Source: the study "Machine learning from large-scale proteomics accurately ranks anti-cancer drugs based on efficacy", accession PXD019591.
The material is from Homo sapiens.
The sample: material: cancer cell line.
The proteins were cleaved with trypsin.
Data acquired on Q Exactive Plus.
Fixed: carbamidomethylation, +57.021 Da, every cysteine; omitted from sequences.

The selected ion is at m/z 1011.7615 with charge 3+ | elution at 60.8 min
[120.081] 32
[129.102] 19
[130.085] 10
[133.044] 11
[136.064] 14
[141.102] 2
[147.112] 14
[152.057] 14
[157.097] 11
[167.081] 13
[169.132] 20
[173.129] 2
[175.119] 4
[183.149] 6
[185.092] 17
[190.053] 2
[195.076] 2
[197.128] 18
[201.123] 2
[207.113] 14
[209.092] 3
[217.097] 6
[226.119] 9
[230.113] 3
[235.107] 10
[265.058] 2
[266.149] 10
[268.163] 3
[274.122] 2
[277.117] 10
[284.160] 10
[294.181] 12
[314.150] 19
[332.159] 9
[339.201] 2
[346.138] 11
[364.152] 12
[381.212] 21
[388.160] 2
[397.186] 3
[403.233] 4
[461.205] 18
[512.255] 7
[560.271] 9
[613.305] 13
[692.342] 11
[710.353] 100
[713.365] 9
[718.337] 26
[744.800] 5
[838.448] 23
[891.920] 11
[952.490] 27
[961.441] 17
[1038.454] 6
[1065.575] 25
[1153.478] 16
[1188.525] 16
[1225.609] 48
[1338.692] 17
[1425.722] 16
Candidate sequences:
  VPSFESFEDDCS[Phospho]QSLCLNKPTMSFK (0.90)
  VPSFES[Phospho]FEDDCSQSLCLNKPTMSFK (0.05)
The site of the modification is ambiguous.
Formula: C127H194N31O47PS3
Theoretical neutral mass: 3032.2643 Da
Error: -0.5 ppm
Share of listed intensity explained: 84%
Backbone bonds with an ion: 16 of 24
From protein: Protein C-ets-2 (ETS2, P15036)
Taxon: Homo sapiens
Annotated peaks (top candidate): 147.11 is y1+; 294.18 is y2+; 381.21 is y3+; 512.26 is y4+; 613.31 is y5+; 710.35 is y6+; 838.45 is y7+; 952.49 is y8+; 1065.58 is y9+; 1225.61 is y10+; 1338.69 is y11+; 1425.72 is y12+; 713.37 is y12++; 197.13 is b2+; 284.16 is b3+; 560.27 is b5+; 1153.48 is b10+; 129.10 is y1-H2O+; 130.09 is y1-NH3+; 692.34 is y6-H2O+; 891.92 is y15-H3PO4++; 1188.53 is y20-H3PO4++; 266.15 is b3-H2O+; 169.13 is a2+; 157.10 is internal PS-CO; 167.08 is internal PS-H2O; 173.13 is internal SL-CO; 185.09 is internal PS; 201.12 is internal SL; 207.11 is internal SF-CO; 217.10 is internal SF-H2O; 235.11 is internal SF; 274.12 is internal LC; 277.12 is internal FE; 314.15 is internal PSF-H2O; 332.16 is internal PSF; 346.14 is internal SFE-H2O; 364.15 is internal SFE; 461.21 is internal PSFE; 120.08 is imm. F; 133.04 is imm. C(cam)